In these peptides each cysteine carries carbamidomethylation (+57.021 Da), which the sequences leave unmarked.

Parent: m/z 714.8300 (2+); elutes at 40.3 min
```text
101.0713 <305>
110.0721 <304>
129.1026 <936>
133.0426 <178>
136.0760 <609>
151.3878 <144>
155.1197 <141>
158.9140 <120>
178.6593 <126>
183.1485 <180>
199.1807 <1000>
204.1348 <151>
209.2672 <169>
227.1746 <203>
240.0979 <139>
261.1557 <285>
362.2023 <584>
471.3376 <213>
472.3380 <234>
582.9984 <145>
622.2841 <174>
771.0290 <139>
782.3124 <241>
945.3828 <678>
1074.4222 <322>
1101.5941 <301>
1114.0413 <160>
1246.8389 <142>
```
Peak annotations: 204.1348 y2, 261.1557 y3, 362.2023 y4, 622.2841 y6, 782.3124 y7, 945.3828 y8, 1074.4222 y9, 227.1746 b2, 129.1026 y1-H2O, 199.1807 a2, 101.0713 immonium Q, 133.0426 immonium C(cam), 136.0760 immonium Y
Peptide: LLQEYCMETGGK (firm)
Molecular formula: C60H97N15O21S2 | Precursor error: +2.1 ppm | Matched intensity: 68% | Bonds covered: 8 of 11 | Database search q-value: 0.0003 | Protein's organism: Homo sapiens | Order not fixed by the main ion series: M7-E8, G11-K12

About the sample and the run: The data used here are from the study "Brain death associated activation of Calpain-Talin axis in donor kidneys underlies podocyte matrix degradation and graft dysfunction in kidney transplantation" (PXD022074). Taxon: Homo sapiens. Sample conditions: run type: fraction series; material: kidney cortex biopsy, pooled; fraction: gel slice 06. For digestion, trypsin was used. The instrument used was Q Exactive HF.